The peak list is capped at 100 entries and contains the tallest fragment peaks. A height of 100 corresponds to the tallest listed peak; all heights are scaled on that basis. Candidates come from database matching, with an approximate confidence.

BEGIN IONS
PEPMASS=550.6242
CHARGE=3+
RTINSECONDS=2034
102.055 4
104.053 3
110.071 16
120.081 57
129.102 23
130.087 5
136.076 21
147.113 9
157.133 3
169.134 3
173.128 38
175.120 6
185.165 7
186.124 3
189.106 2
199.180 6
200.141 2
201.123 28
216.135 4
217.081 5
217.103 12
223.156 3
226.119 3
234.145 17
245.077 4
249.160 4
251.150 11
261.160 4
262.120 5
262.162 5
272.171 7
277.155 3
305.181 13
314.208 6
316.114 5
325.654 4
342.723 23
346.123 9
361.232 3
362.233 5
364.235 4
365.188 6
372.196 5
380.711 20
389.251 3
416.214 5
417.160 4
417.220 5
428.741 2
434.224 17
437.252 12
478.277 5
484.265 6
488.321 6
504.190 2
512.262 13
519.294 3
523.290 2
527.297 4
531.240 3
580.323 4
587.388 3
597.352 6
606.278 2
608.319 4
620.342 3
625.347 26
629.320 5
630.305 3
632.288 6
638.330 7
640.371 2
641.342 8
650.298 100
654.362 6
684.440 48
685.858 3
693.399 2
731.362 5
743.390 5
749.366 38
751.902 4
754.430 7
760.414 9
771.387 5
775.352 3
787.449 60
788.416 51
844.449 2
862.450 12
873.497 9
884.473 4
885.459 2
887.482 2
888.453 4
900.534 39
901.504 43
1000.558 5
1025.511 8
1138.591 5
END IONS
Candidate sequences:
1. FNLHLYLVTDEASK, high, 99%
Monoisotopic mass: 1648.8461 Da | Mass error: +2.8 ppm | Cleavages seen: 12 of 13 | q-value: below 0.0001 | Neutral mass: 1648.851 Da | Order not fixed by the main ion series: T9-D10
Matched peaks:
mz,ion
650.298,y6
120.081,immonium F
788.416,b6
901.504,b7
749.366,y7
625.347,b5
129.102,y1-H2O
136.076,immonium Y
434.224,y4
234.145,y2
110.071,immonium H
305.181,y3
512.262,b4
862.450,y8
251.150,internal LH
147.113,y1
346.123,internal TDE
873.497,a7
760.414,a6
1025.511,y9
638.330,y11^2
597.352,a5
632.288,y6-H2O
484.265,a4
1138.591,y10
478.277,internal NLHL
629.320,y11-H2O^2
771.387,b6-NH3
262.120,b2
416.214,y4-H2O
743.390,y13-NH3^2
130.087,y1-NH3
217.081,internal TD
731.362,y7-H2O
316.114,internal DEA
1000.558,b8
245.077,internal DE
884.473,b7-NH3
325.654,y6^2
527.297,internal LHLY
751.902,y13^2
249.160,internal LY-CO
364.235,internal LHL
417.160,internal TDEA
216.135,y2-H2O
102.055,immonium E
608.319,b5-NH3
277.155,internal LY
531.240,y5-H2O
223.156,internal LH-CO
844.449,y8-H2O
Further peaks fit a co-eluting peptide: SLICPVVLTR/2 at m/z 550.83, with y1 175.120, b2 201.123, b3 314.208, y3 389.251, b4 417.220, y4 488.321, y5 587.388, y6 684.440, y7 787.449, y8 900.534

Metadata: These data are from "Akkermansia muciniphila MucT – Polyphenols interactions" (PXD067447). organism=Akkermansia muciniphila ATCC BAA-835. Enzyme: trypsin. Fragment spectra were generated by HCD and measured on Orbitrap Exploris 480.